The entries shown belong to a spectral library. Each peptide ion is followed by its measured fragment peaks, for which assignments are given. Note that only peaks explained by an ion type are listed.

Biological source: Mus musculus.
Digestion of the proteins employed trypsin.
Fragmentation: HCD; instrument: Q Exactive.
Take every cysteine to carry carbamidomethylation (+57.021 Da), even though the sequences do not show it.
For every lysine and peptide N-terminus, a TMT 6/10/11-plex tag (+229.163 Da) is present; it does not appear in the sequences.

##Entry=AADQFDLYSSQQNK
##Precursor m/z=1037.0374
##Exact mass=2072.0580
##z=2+
136.076,28 "imm. Y"
230.170,999 "intact tag"
273.213,134 "a1+"
301.208,254 "b1+"
344.250,67 "a2+"
372.245,119 "b2+"
376.276,317 "y1+"
487.272,725 "b3+"
490.320,85 "y2+"
587.333,48 "a4+"
601.353,28 "y3-NH3+"
615.330,161 "b4+"
618.378,61 "y3+"
728.427,20 "y4-H2O+"
746.434,26 "y4+"
762.399,23 "b5+"
833.468,77 "y5+"
877.426,362 "b6+"
920.499,87 "y6+"
990.510,94 "b7+"
1028.531,24 "parent-NH3++"
1029.029,52 "parent-NH3++ 13C"
1083.565,57 "y7+"
1125.575,18 "a8+"
1153.570,27 "b8+"
1196.651,56 "y8+"
1197.644,77 "y8+ 13C"
Assignment confidence: 99%